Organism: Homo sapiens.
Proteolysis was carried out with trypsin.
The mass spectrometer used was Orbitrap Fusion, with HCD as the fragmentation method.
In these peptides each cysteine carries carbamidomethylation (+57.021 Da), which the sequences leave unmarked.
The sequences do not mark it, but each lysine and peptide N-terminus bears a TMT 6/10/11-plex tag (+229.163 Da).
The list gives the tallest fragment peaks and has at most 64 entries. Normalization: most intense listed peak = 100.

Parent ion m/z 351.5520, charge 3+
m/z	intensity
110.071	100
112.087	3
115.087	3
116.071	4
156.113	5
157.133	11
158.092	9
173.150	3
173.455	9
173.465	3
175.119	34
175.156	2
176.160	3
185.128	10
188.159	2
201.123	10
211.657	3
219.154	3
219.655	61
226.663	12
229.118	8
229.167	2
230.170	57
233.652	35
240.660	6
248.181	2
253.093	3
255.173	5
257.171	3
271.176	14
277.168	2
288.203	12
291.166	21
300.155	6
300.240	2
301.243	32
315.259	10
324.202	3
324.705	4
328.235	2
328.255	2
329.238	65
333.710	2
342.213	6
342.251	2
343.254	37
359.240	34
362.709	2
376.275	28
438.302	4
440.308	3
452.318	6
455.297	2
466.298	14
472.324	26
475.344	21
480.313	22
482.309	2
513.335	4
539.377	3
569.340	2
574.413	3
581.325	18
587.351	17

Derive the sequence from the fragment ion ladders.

The precursor at m/z 351.5520 with charge 3+ has a neutral mass of 1051.634 Da.

y ladder, read from the C-terminal end, beginning with water plus a proton (19.018):
y1 175.119: +156.101 = R
y2 288.203: +113.084 = L/I
y3 359.240: +71.037 = A
y4 472.324: +113.084 = L/I
y5 587.351: +115.027 = D
MH+ exceeds the last y ion by 465.29, corresponding to possibly H + V, after taking off the terminal +229.16

b series, read from the N-terminus, beginning at a proton (1.007):
b1 329.238: +328.231 = V with the terminal +229.16
b2 466.298: +137.060 = H
b3 581.325: +115.027 = D

VHDLALR, calculated mass 1051.634 Da, is the peptide that was matched. The mass differences alone cannot distinguish L from I.

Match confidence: 0.99
Identified fragments:
110.071 → immonium H
112.087 → immonium R-NH3
157.133 → internal LA-CO
158.092 → y1-NH3
175.119 → y1
185.128 → internal LA
201.123 → internal DL-CO
229.118 → internal DL
230.170 → tag ion
233.652 → b2++
253.093 → internal HD
271.176 → y2-NH3
288.203 → y2
291.166 → b3++
300.155 → internal DLA
301.243 → a1
329.238 → b1
342.213 → y3-NH3
359.240 → y3
362.709 → y6++
438.302 → a2
455.297 → y4-NH3
466.298 → b2
472.324 → y4
569.340 → y5-H2O
581.325 → b3
587.351 → y5